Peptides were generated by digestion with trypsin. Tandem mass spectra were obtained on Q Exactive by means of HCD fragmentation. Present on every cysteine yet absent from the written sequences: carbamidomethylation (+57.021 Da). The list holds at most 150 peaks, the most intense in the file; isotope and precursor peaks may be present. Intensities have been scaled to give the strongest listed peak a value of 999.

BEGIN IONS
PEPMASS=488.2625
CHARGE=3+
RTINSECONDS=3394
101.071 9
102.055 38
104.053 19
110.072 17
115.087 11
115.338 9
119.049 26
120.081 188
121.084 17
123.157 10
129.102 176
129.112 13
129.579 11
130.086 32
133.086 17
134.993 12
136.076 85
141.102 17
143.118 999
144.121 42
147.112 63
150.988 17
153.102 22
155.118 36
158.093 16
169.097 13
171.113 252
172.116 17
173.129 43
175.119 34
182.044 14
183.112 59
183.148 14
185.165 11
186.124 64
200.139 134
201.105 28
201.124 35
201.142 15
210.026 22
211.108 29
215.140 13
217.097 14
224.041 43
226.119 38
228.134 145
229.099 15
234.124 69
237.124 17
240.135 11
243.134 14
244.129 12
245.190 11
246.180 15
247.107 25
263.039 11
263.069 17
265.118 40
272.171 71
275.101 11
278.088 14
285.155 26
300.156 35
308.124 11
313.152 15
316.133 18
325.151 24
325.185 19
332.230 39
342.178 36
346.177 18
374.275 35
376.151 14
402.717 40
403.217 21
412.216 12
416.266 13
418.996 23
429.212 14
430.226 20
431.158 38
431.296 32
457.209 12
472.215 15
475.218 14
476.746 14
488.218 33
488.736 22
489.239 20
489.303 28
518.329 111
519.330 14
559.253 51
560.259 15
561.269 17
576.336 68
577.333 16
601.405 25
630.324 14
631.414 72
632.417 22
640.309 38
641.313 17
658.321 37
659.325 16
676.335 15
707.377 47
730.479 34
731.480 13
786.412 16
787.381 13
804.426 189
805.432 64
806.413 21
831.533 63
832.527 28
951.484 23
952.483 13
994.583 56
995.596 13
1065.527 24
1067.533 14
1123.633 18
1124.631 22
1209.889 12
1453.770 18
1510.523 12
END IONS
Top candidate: GLNLNFPMSDKVK
Est. probability: 0.99
Modifications: none | Molecular formula: C65H107N17O19S | Mass error: +0.5 ppm | Matched intensity: 57% | Bonds covered: 10 of 12 | Observed mass: 1461.766 Da | Order not fixed by the main ion series: G1-L2, S9-D10
Fragment annotation:
imm. M	104.05
imm. F	120.08
imm. F isotope	121.08
y1-H2O	129.10
y1-NH3	130.09
a2	143.12
a2 isotope	144.12
y1	147.11
b2-H2O	153.10
b2	171.11
b2 isotope	172.12
int(LN-CO)	200.14
int(PM-CO)	201.11
int(LN-CO) isotope	201.14
int(LN)	228.13
int(PM)	229.10
int(DK)	244.13
y2	246.18
b3	285.16
int(PMS)	316.13
int(NLN)	342.18
y3	374.28
y7(2+)	402.72
y7(2+) isotope	403.22
int(SDKV)	430.23
int(PMSD)	431.16
int(PMSDK)	559.25
int(PMSDK) isotope	560.26
y5	576.34
int(PMSDKV)	658.32
int(PMSDKV) isotope	659.33
y6	707.38
y7-H2O	786.41
y7	804.43
y7 isotope	805.43
y8	951.48
y8 isotope	952.48
y9	1065.53